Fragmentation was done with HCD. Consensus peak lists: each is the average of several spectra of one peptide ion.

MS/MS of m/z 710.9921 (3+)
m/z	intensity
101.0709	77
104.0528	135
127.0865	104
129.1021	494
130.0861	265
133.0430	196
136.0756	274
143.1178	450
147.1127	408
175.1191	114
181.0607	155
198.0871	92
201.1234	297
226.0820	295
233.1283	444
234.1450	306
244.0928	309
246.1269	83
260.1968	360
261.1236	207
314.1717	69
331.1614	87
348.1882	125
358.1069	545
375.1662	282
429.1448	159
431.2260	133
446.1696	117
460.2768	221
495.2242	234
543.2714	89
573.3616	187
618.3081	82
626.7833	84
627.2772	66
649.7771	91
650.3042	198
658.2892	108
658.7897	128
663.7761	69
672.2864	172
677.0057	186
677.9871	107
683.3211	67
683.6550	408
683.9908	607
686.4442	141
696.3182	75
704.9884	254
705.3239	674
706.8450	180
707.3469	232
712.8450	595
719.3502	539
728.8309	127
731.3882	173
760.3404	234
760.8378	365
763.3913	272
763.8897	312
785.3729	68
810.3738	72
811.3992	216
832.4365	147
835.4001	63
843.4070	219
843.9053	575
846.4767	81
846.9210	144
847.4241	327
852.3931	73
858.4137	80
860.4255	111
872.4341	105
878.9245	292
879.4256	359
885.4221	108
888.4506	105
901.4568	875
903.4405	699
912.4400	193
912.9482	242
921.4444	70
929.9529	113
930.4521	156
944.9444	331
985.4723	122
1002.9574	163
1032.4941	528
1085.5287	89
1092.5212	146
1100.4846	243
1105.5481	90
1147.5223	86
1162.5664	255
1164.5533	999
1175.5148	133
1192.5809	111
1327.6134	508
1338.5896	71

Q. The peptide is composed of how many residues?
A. The peptide is 17 residues long.

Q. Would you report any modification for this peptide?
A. Yes. Present: carbamidomethylation on C5 and oxidation on M14.

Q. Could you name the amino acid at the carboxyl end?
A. K = lysine.

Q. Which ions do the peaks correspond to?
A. 147.1127 = y1 +K | 234.1450 = y2 +S | 348.1882 = y3 +N | 495.2242 = y4 +M[Oxidation] | 650.3042 = y10++ | 706.8450 = y11++ +I | 763.3913 = y12++ +L | 843.4070 = y13++ +C[Carbamidomethyl] | 878.9245 = y14++ +A | 244.0928 = b2 +QD | 446.1696 = b4 +MA | 129.1021 = y1-H2O | 130.0861 = y1-NH3 | 331.1614 = y3-NH3 | 431.2260 = y4-CH4SO | 618.3081 = y10-CH4SO++ | 731.3882 = y12-CH4SO++ | 811.3992 = y13-CH4SO++ | 846.9210 = y14-CH4SO++ | 226.0820 = b2-H2O | 358.1069 = b3-NH3 | 429.1448 = b4-NH3 | 1100.4846 = b9-NH3 | 760.3404 = b12-H2O++ | 760.8378 = b12-NH3++ | 810.3738 = b13-NH3++ | 101.0709 = a1 | 704.9884 = prec-H2O+++ | 705.3239 = prec-NH3+++ | 104.0528 = M immonium | 133.0430 = C(cam) immonium | 136.0756 = Y immonium | 707.3469 = y11++ iso1 | 763.8897 = y12++ iso1 | 879.4256 = y14++ iso1

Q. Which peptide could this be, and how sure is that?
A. QDMAC[Carbamidomethyl]LIREYQEVM[Oxidation]NSK
Certainty: confident, 99%

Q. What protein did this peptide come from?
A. Keratin, type II cuticular Hb3 (KRT83, P78385), residues 385 to 401 (not unique: other genes encoding it, 3).

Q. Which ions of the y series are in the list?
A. y1, y2, y3, y4, y10, y11, y12, y13 and y14.